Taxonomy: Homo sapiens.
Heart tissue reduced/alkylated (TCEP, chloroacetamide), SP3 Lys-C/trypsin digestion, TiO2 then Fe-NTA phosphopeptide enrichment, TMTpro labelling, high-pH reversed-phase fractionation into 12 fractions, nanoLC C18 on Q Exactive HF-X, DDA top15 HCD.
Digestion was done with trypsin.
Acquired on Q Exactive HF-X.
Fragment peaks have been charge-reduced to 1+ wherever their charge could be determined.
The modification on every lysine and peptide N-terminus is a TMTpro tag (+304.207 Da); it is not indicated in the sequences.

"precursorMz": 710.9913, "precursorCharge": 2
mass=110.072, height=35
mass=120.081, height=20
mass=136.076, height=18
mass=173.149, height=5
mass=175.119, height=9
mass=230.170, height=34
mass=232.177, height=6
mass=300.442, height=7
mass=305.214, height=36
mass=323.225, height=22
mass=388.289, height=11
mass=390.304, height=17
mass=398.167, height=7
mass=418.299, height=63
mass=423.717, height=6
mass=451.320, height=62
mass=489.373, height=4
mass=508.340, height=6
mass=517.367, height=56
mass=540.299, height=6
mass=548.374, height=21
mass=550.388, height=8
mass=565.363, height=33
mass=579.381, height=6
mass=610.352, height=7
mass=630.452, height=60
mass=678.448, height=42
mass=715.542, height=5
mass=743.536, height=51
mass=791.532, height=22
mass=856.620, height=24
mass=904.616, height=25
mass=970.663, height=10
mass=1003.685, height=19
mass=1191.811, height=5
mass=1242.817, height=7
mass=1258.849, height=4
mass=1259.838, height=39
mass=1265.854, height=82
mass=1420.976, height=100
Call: LVLILNK, fairly confident / LVILLNK, doubtful
These differ only by I and L, which have the same mass.
Formula: C55[13C]14H123N11[15N]4O15 | Calculated monoisotopic mass: 1419.9674 Da | Mass error: +0.4 ppm | Explained intensity: 63% | Cleavages seen: 6 of 6 | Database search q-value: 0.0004 | Residues whose order the peaks leave open: none
What each peak is for the leading candidate: p 1420.976, b1 418.299, y1 451.320, b3 630.452, b2 517.367, b4 743.536, y3 678.448, tag ion 305.214, y2 565.363, y5 904.616, b5 856.620, y4 791.532, y6 1003.685, a1 390.304, b6 970.663, a4 715.542, a2 489.373